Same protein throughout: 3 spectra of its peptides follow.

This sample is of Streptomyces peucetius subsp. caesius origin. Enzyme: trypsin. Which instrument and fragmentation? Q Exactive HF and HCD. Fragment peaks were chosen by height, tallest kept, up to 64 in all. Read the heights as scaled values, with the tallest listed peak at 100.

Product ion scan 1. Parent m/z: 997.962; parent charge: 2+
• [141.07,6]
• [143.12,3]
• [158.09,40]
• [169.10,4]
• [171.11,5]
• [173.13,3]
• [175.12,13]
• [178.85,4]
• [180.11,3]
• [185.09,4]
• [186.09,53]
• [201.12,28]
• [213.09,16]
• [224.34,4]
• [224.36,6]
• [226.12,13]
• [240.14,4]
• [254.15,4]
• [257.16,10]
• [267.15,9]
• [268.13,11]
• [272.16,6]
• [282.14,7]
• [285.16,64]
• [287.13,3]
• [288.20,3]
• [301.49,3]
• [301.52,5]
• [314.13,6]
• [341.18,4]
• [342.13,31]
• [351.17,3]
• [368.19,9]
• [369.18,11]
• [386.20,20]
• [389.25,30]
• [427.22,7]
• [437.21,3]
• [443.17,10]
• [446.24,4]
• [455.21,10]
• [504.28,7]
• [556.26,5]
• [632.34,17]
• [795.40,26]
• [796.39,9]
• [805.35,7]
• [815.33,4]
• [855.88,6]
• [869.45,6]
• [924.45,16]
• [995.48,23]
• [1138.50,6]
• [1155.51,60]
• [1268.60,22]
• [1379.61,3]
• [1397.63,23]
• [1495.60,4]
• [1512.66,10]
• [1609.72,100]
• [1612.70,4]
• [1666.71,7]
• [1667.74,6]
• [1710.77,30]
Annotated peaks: 175.12 (y1 +R), 288.20 (y2 +L), 389.25 (y3 +T), 504.28 (y4 +D), 632.34 (y6 +GA), 795.40 (y7 +Y), 924.45 (y8 +E), 995.48 (y9 +A), 1155.51 (y10 +C[Carbamidomethyl]), 1268.60 (y11 +I), 1397.63 (y12 +E), 1512.66 (y13 +D), 1609.72 (y14 +P), 805.35 (y14 2+), 1710.77 (y15 +T), 855.88 (y15 2+), 186.09 (b2 +NA), 285.16 (b3 +V), 386.20 (b4 +T), 1138.50 (y10-NH3), 1379.61 (y12-H2O), 267.15 (b3-H2O), 268.13 (b3-NH3), 368.19 (b4-H2O), 369.18 (b4-NH3), 158.09 (a2), 257.16 (a3), 143.12 (internal AV-CO), 171.11 (internal AV), 173.13 (internal VT-CO), 185.09 (internal PD-CO), 201.12 (internal VT), 213.09 (internal PD), 254.15 (internal AVT-H2O), 272.16 (internal AVT), 314.13 (internal TPD), 342.13 (internal PDE), 455.21 (internal PDEI)
Best match: NAVTPDEIC[Carbamidomethyl]AEYGADTLR
Est. probability: 0.99

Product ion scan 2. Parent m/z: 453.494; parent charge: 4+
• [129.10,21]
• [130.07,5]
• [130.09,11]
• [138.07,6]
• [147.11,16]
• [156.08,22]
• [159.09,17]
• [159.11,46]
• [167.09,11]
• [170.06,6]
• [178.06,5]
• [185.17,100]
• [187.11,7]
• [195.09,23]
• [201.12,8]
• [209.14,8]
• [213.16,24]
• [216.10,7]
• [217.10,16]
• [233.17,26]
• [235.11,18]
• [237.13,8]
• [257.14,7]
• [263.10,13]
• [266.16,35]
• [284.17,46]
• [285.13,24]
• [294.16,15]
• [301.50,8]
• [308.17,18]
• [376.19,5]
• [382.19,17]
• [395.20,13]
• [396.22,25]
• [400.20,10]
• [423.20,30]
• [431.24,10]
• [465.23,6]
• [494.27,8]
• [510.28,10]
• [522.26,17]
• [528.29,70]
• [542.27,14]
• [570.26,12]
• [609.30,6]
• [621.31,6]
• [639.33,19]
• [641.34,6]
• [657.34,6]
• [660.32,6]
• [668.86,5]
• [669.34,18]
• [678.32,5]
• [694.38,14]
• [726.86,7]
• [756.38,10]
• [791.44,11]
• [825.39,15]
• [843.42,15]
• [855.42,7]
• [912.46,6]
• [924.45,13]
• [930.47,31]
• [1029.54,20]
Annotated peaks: 147.11 (y1 +K), 284.17 (y2 +H), 431.24 (y3 +F), 528.29 (y4 +P), 657.34 (y5 +E), 930.47 (y8 +SSV), 1029.54 (y9 +V), 668.86 (y12 2+ +LGH), 213.16 (b2 +VL), 129.10 (y1-H2O), 130.09 (y1-NH3), 266.16 (y2-H2O), 510.28 (y4-H2O), 639.33 (y5-H2O), 912.46 (y8-H2O), 185.17 (a2), 294.16 (internal GHV), 308.17 (internal LGH), 376.19 (internal LFD), 382.19 (internal PFH), 423.20 (internal DLGH)
Best match: VLFDLGHVSSVEPFHK
Est. probability: 0.99

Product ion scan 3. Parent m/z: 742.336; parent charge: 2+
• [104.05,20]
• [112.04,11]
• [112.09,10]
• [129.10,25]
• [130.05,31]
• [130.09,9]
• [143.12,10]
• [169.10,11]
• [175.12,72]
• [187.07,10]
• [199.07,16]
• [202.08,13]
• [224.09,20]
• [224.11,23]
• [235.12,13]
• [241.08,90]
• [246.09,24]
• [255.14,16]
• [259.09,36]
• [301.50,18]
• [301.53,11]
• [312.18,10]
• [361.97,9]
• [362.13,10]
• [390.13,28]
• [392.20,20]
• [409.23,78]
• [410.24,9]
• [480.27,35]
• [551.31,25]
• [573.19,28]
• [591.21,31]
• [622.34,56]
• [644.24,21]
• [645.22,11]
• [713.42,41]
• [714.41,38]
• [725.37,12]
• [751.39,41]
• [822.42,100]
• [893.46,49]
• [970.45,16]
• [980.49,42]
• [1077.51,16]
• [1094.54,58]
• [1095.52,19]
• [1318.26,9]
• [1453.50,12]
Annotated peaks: 175.12 (y1 +R), 312.18 (y2 +H), 409.23 (y3 +P), 480.27 (y4 +A), 551.31 (y5 +A), 622.34 (y6 +A), 751.39 (y7 +E), 822.42 (y8 +A), 893.46 (y9 +A), 980.49 (y10 +S), 1094.54 (y11 +N), 130.05 (b1 +[Acetyl]-S), 259.09 (b2 +E), 390.13 (b3 +M), 591.21 (b5 +NS), 392.20 (y3-NH3), 1077.51 (y11-NH3), 241.08 (b2-H2O), 573.19 (b5-H2O), 644.24 (b6-H2O), 645.22 (b6-NH3), 362.13 (a3), 169.10 (internal AP), 202.08 (internal NS), 235.12 (internal PH), 246.09 (internal MN), 104.05 (imm M), 112.09 (imm R-NH3)
Best match: [Acetyl]-SEMNSAAEAAAPHR
Est. probability: 0.99

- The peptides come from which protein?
  Leucine--tRNA ligase (leuS, A0ABY6I516).

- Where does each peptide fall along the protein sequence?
  SEMNSAAEAAAPHR (2-15), VLFDLGHVSSVEPFHK (661-676), NAVTPDEICAEYGADTLR (728-745).

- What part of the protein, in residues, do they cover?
  48 of 950 residues covered (5%).